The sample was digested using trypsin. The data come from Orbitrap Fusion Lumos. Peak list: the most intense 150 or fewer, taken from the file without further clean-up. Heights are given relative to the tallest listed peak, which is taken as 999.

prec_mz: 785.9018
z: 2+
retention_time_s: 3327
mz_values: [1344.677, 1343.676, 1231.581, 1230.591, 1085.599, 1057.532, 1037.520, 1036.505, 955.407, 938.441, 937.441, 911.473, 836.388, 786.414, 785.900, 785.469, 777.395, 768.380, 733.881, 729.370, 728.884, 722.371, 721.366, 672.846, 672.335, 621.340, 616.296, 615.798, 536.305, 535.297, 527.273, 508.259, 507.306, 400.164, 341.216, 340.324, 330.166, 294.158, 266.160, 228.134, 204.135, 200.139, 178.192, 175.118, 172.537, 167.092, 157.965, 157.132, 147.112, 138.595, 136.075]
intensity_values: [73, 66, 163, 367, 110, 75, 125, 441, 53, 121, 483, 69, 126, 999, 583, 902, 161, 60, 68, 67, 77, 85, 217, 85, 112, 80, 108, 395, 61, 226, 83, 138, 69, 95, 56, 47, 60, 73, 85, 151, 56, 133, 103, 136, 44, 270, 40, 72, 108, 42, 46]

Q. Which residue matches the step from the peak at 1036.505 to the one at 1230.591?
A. Between the peaks lies a gap of 194.086, matching histidine (H) with carbamidomethylation, for which the residue mass is 194.080.

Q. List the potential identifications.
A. NLLH(cam)VTDTGVGMTR
Probability: 0.90
Other possibilities: none found

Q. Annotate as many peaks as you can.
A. {"175.118": "y1", "200.139": "a2", "228.134": "b2", "341.216": "b3", "507.306": "a4", "535.297": "b4", "536.305": "b4 M+1", "615.798": "y11(2+)", "616.296": "y11(2+) M+1", "672.335": "y12(2+)", "721.366": "y7", "722.371": "y7 M+1", "728.884": "y13(2+)", "777.395": "precursor-NH3(2+)", "785.900": "precursor(2+)", "836.388": "y8", "937.441": "y9", "938.441": "y9 M+1", "1036.505": "y10", "1230.591": "y11", "1343.676": "y12", "1344.677": "y12 M+1"}